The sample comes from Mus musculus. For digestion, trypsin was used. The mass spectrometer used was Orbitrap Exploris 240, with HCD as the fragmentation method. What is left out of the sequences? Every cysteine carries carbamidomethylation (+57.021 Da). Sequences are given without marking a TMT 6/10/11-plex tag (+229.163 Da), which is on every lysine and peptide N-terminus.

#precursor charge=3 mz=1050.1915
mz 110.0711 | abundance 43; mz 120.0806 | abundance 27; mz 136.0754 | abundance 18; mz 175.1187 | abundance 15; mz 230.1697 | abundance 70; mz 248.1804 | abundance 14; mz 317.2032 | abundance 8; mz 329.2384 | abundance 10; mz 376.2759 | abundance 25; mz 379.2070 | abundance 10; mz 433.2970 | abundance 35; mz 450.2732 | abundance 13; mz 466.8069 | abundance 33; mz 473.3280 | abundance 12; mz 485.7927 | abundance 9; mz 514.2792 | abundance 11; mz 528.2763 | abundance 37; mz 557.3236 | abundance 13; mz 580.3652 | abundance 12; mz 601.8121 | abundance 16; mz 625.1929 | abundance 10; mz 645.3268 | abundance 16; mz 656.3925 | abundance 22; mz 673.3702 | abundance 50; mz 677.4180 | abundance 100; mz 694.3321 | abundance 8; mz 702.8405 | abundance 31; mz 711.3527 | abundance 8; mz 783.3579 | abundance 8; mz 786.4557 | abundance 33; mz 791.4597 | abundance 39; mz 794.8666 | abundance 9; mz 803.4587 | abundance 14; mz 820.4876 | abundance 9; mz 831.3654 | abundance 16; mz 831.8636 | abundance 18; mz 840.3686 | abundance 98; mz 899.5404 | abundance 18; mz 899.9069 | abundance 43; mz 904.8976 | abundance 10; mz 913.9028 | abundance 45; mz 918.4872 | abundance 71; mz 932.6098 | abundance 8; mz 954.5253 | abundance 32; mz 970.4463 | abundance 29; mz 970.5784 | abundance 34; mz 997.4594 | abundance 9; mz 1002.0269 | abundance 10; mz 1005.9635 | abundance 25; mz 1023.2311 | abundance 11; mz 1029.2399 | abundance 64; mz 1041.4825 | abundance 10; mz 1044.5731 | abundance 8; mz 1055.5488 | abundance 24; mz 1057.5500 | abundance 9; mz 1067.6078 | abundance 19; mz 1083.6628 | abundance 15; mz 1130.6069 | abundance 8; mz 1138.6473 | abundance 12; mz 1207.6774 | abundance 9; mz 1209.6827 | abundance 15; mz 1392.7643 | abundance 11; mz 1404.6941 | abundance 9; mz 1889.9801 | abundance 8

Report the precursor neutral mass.
3147.553 Da = 3 × (m/z − 1.00728).

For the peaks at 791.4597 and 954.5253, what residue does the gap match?
For a gap of 163.0656, the match is tyrosine (Y), with residue mass 163.0633.

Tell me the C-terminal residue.
Lysine (K)

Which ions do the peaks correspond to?
376.2759 = y1+; 433.2970 = y2+; 580.3652 = y3+; 677.4180 = y4+; 791.4597 = y5+; 954.5253 = y6+; 1067.6078 = y7+; 1138.6473 = y8+; 1209.6827 = y9+; 329.2384 = b1+; 557.3236 = b3+; 656.3925 = b4+; 803.4587 = b5+; 918.4872 = b6+; 1055.5488 = b7+; 528.2763 = b7++; 601.8121 = b8++; 645.3268 = b9++; 702.8405 = b10++; 840.3686 = b12++; 913.9028 = b13++; 970.4463 = b14++; 1005.9635 = b15++; 1041.4825 = b16++; 694.3321 = b10-NH3++; 831.3654 = b12-H2O++; 831.8636 = b12-NH3++; 904.8976 = b13-H2O++; 997.4594 = b15-NH3++; 110.0711 = H immonium; 120.0806 = F immonium; 136.0754 = Y immonium; 230.1697 = tag ion

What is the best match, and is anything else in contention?
VNNVFDHFSDCDFLAALYNPFGK (confidence 0.99)
Probably co-isolated: SLQDIIAILGM[Oxidation]DELSEEDKLTVSR/3 at m/z 1050.57, with 175.1187 = y1+; 673.3702 = b4+; 786.4557 = b5+; 899.5404 = b6+; 932.6098 = y6+; 970.5784 = b7+; 1083.6628 = b8+